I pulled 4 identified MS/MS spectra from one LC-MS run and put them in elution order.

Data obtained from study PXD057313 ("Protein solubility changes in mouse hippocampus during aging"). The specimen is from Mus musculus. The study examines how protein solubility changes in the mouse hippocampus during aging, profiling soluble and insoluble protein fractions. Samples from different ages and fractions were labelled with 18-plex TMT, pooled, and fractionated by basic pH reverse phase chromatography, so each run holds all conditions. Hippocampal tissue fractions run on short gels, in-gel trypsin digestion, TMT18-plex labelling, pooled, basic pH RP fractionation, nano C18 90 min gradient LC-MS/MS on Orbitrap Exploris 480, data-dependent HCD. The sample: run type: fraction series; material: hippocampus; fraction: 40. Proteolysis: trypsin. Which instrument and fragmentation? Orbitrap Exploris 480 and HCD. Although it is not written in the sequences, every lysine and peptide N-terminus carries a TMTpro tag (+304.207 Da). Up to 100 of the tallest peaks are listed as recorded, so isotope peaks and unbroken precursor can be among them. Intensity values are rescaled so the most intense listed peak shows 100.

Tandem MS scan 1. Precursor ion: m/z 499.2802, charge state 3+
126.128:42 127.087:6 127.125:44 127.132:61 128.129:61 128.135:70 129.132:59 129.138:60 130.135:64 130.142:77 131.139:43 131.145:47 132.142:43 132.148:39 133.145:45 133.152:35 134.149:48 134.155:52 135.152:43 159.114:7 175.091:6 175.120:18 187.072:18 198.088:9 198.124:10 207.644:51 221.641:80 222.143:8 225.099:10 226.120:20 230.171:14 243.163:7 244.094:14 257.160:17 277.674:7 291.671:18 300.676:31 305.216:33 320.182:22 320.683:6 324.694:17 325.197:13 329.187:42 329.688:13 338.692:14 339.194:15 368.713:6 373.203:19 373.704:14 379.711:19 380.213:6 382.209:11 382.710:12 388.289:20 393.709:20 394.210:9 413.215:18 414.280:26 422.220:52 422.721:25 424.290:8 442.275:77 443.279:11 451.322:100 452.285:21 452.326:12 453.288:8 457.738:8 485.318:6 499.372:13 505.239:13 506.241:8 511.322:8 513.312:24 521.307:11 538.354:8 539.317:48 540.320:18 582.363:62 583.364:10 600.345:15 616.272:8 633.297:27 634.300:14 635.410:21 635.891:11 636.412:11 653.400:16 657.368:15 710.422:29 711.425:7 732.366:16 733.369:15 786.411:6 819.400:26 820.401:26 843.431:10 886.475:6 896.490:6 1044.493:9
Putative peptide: HASGEGAMK
P(correct): 99%
Monoisotopic mass: 1494.8110 Da; Bonds covered: 8 of 8; Protein's organism: Mus musculus
Fragment assignments: 451.322: y(1); 221.641: b(1)²⁺; 130.142: reporter ion; 442.275: b(1); 128.135: reporter ion; 130.135: reporter ion; 582.363: y(2); 128.129: reporter ion; 127.132: reporter ion; 129.138: reporter ion; 129.132: reporter ion; 134.155: reporter ion; 422.220: b(6)²⁺; 134.149: reporter ion; 131.145: reporter ion; 133.145: reporter ion; 127.125: reporter ion; 131.139: reporter ion; 135.152: reporter ion; 132.142: reporter ion; 126.128: reporter ion; 329.187: b(4)²⁺; 132.148: reporter ion; 133.152: reporter ion; 305.216: intact tag; 300.676: b(3)²⁺; 710.422: y(4); 414.280: a(1); 422.721: b(6)²⁺+i; 513.312: b(2); 320.182: b(4)-H2O²⁺; 393.709: b(5)²⁺; 187.072: int(GE); 291.671: b(3)-H2O²⁺; 413.215: b(6)-H2O²⁺; 257.160: b(2)²⁺; 653.400: y(3); 600.345: b(3); 657.368: b(4); 244.094: int(GEG); 329.688: b(4)²⁺+i; 452.326: y(1)+i; 443.279: b(1)+i; 583.364: y(2)+i; 843.431: b(6); 394.210: b(5)²⁺+i; 222.143: b(1)²⁺+i; 457.738: b(7)²⁺; 711.425: y(4)+i; 786.411: b(5); 320.683: b(4)-H2O²⁺+i; 896.490: y(6); 485.318: a(2)
Likely co-fragmented peptide: FSHSVQNSER, charge 3, m/z 498.93; its peaks: 175.120: y(1); 505.239: y(4); 539.317: b(2); 633.297: y(5); 732.366: y(6); 819.400: y(7)

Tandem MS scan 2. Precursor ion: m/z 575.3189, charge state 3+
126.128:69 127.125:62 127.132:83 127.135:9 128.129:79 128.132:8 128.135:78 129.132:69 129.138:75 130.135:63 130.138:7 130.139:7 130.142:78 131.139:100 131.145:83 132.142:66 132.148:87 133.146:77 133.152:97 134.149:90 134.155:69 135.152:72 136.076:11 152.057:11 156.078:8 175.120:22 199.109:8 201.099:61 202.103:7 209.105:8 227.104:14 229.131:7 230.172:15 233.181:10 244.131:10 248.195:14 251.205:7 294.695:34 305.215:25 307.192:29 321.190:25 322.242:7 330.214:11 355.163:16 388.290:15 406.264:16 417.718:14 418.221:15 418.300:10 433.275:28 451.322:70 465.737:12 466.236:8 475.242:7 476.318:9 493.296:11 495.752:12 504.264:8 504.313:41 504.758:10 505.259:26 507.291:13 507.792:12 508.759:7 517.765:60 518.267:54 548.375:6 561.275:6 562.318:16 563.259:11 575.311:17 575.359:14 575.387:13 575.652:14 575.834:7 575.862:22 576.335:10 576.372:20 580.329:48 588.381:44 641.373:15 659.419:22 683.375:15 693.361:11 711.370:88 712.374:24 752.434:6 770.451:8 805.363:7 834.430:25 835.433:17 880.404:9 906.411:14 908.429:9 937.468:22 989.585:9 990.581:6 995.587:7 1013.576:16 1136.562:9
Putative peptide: TSSMPEQAHK
P(correct): 99%
Monoisotopic mass: 1722.9220 Da; Bonds covered: 8 of 9; Protein's organism: Mus musculus
Fragment assignments: 131.139: reporter ion; 133.152: reporter ion; 134.149: reporter ion; 711.370: b(4); 132.148: reporter ion; 127.132: reporter ion; 131.145: reporter ion; 128.129: reporter ion; 128.135: reporter ion; 130.142: reporter ion; 133.146: reporter ion; 129.138: reporter ion; 135.152: reporter ion; 451.322: y(1); 134.155: reporter ion; 126.128: reporter ion; 129.132: reporter ion; 132.142: reporter ion; 130.135: reporter ion; 127.125: reporter ion; 580.329: b(3); 588.381: y(2); 294.695: y(2)²⁺; 305.215: intact tag; 712.374: b(4)+i; 937.468: b(6); 659.419: y(3); 562.318: b(3)-H2O; 406.264: b(1); 355.163: int(PEQ); 1013.576: y(6); 683.375: a(4); 507.291: y(6)²⁺; 507.792: y(6)²⁺+i; 330.214: y(3)²⁺; 563.259: int(PEQAH); 493.296: b(2); 693.361: b(4)-H2O; 1136.562: b(8); 127.135: reporter ion; 770.451: y(4)-NH3; 128.132: reporter ion; 130.139: reporter ion; 130.138: reporter ion

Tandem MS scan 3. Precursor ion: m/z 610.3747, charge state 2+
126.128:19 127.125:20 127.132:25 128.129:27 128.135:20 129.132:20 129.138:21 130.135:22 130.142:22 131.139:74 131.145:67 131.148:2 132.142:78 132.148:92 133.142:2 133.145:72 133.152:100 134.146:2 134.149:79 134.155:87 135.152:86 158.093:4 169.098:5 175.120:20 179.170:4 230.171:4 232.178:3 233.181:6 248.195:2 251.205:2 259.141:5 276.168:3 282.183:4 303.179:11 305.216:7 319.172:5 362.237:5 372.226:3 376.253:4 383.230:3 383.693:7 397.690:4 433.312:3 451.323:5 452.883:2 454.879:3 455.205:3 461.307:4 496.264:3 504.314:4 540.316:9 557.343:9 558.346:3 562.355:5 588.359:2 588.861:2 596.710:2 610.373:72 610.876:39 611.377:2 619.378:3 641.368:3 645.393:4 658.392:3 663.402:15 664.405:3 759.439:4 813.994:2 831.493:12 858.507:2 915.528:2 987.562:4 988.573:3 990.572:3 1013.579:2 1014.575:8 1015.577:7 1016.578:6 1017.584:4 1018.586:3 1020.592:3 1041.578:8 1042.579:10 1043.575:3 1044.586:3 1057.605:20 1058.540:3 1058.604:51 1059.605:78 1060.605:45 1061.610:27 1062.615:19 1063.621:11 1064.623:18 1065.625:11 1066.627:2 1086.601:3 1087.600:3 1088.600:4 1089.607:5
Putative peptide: GVTTPAITR
P(correct): 99%
Monoisotopic mass: 1218.7257 Da; Bonds covered: 7 of 8; Protein's organism: Mus musculus
Fragment assignments: 133.152: reporter ion; 132.148: reporter ion; 134.155: reporter ion; 135.152: reporter ion; 134.149: reporter ion; 132.142: reporter ion; 131.139: reporter ion; 610.373: p²⁺; 133.145: reporter ion; 131.145: reporter ion; 610.876: p²⁺+i; 128.129: reporter ion; 127.132: reporter ion; 130.135: reporter ion; 130.142: reporter ion; 129.138: reporter ion; 175.120: y(1); 128.135: reporter ion; 129.132: reporter ion; 127.125: reporter ion; 126.128: reporter ion; 663.402: b(4); 831.493: b(6); 540.316: y(5)-NH3; 557.343: y(5); 305.216: intact tag; 362.237: b(1); 259.141: y(2)-NH3; 562.355: b(3); 645.393: b(4)-H2O; 461.307: b(2); 759.439: y(7); 158.093: y(1)-NH3; 282.183: int(PAI); 372.226: y(3)-NH3; 658.392: y(6); 383.230: int(TPAI); 641.368: y(6)-NH3; 558.346: y(5)+i; 276.168: y(2); 433.312: a(2); 664.405: b(4)+i; 133.142: reporter ion; 858.507: y(8); 134.146: reporter ion; 611.377: p²⁺+2i; 131.148: reporter ion

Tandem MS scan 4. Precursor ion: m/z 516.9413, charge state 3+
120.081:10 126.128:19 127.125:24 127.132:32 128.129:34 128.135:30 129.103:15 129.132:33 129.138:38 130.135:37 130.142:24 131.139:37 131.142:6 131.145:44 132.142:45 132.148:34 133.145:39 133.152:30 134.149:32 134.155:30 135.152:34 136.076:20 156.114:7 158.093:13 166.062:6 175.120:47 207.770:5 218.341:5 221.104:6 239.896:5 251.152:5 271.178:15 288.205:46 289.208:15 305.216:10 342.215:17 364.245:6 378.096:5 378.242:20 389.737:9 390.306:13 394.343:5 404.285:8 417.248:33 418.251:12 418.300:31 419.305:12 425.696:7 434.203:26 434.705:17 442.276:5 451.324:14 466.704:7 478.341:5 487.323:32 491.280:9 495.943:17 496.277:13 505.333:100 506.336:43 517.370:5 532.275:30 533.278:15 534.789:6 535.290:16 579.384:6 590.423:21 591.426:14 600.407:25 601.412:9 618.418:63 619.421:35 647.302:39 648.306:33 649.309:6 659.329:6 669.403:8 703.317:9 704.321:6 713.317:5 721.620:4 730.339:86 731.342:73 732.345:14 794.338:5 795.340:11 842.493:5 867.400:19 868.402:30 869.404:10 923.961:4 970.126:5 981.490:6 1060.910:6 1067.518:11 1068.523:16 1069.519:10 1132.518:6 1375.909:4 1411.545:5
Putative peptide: LSIHM(ox)DDELR
P(correct): 99%
Monoisotopic mass: 1547.7938 Da; Bonds covered: 9 of 9; Protein's organism: Mus musculus
Fragment assignments: 505.333: b(2); 730.339: y(6)-CH4SO; 731.342: y(6)-CH4SO+i; 618.418: b(3); 175.120: y(1); 288.205: y(2); 132.142: reporter ion; 131.145: reporter ion; 506.336: b(2)+i; 133.145: reporter ion; 647.302: y(5); 129.138: reporter ion; 130.135: reporter ion; 131.139: reporter ion; 619.421: b(3)+i; 128.129: reporter ion; 132.148: reporter ion; 135.152: reporter ion; 648.306: y(5)+i; 417.248: y(3); 129.132: reporter ion; 127.132: reporter ion; 134.149: reporter ion; 487.323: b(2)-H2O; 418.300: b(1); 134.155: reporter ion; 128.135: reporter ion; 532.275: y(4); 133.152: reporter ion; 600.407: b(3)-H2O; 127.125: reporter ion; 130.142: reporter ion; 590.423: a(3); 378.242: b(4)²⁺; 126.128: reporter ion; 867.400: y(7)-CH4SO; 533.278: y(4)+i; 289.208: y(2)+i; 271.178: y(2)-NH3; 732.345: y(6)-CH4SO+2i; 591.426: a(3)+i; 390.306: a(1); 158.093: y(1)-NH3; 419.305: b(1)+i; 418.251: y(3)+i; 1067.518: y(9)-CH4SO; 305.216: intact tag; 601.412: b(3)-H2O+i; 131.142: reporter ion; 649.309: y(5)+2i; 251.152: int(IH); 794.338: y(6); 378.096: int(M(ox)DD)